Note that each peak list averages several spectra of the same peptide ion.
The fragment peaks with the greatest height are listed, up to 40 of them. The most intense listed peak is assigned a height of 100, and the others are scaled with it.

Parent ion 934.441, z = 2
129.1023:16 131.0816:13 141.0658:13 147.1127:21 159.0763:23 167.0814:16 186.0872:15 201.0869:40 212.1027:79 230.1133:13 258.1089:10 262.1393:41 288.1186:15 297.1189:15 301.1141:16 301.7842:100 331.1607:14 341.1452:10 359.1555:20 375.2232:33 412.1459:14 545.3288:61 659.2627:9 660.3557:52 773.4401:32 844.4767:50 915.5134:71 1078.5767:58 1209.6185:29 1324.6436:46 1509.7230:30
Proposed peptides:
1. ASAEGQDMYAAIDGLIDK, probability 99%
Modified residues: none | Molecular formula: C79H126N20O30S | Backbone bonds with an ion: 14 of 17 | Protein: Ribosome hibernation promoting factor (hpf, P0AFX0) | Location: 63-80
Peak annotations:
147.1127	y1
262.1393	y2
375.2232	y3
545.3288	y5
660.3557	y6
773.4401	y7
844.4767	y8
915.5134	y9
1078.5767	y10
1209.6185	y11
1324.6436	y12
1509.7230	y14
159.0763	b2
230.1133	b3
359.1555	b4
659.2627	b7
129.1023	y1-H2O
141.0658	b2-H2O
212.1027	b3-H2O
341.1452	b4-H2O
131.0816	a2
331.1607	a4
186.0872	GQ internal
201.0869	AE internal
258.1089	AEG internal
288.1186	SAE internal
301.1141	GQD internal

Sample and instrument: The biological source of the sample is Escherichia coli. Ion dissociation was performed by HCD.